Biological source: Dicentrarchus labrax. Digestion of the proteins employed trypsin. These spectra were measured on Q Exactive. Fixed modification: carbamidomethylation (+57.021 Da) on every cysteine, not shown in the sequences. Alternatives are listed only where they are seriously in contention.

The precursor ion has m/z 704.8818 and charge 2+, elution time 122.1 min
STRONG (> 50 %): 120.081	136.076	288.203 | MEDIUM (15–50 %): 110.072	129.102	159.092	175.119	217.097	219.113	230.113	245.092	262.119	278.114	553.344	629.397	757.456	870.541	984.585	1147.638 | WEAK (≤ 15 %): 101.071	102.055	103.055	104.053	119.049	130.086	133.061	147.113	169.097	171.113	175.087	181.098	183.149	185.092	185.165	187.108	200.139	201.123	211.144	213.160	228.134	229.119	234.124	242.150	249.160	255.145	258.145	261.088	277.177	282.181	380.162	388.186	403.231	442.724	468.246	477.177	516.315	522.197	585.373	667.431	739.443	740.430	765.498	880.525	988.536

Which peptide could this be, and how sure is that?
FNYNIQILDLR
P(correct): 0.99

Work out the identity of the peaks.
101.071 imm(Q)
120.081 imm(F)
136.076 imm(Y)
175.119 y1
200.139 internal-NI-CO
201.123 internal-LD-CO
228.134 internal-NI
229.119 internal-LD
234.124 a2
242.150 internal-IQ
245.092 b2-NH3
262.119 b2
278.114 internal-NY
288.203 y2
403.231 y3
516.315 y4
522.197 b4-NH3
629.397 y5
739.443 y6-H2O
740.430 y6-NH3
757.456 y6
870.541 y7
984.585 y8
1147.638 y9

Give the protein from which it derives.
Protein phosphatase 1 regulatory subunit 37 (ppp1r37, A0A8C4DBQ9), residues 456 to 466.